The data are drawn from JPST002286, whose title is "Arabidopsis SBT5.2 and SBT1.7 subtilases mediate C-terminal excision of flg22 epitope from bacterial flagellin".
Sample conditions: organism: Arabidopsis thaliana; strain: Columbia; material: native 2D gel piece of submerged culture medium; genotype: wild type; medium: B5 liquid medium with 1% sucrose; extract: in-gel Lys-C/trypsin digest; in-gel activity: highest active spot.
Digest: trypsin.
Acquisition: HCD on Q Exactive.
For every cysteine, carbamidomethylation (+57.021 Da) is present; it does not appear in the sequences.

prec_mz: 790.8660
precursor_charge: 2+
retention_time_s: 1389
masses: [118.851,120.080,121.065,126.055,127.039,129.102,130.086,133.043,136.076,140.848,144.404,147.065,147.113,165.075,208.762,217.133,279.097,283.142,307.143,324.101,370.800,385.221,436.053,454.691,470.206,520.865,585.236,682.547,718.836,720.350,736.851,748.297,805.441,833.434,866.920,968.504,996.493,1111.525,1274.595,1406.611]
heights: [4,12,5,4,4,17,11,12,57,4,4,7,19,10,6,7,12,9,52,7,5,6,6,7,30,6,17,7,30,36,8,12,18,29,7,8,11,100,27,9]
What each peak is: y1 +K = 147.113, y2 +C = 307.143, y3 +Y = 470.206, y4 +D = 585.236, y5 +Y = 748.297, b3 +IRD = 385.221, b6 +GFM = 720.350, b7 +I = 833.434, b8 +Y = 996.493, b9 +D = 1111.525, b10 +Y = 1274.595, y1-H2O = 129.102, y1-NH3 = 130.086, a7 = 805.441, a8 = 968.504, int YD = 279.097, int YC = 324.101, Imm-F = 120.080, Imm-C(cam) = 133.043, Imm-Y = 136.076
Peptide: IRDGFMIYDYCK
Conf.: 0.99
Elemental formula: C71H105N17O20S2
Precursor mass error: +0.7 ppm
Bond coverage: 7 of 11
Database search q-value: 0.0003
Measured neutral mass: 1579.717 Da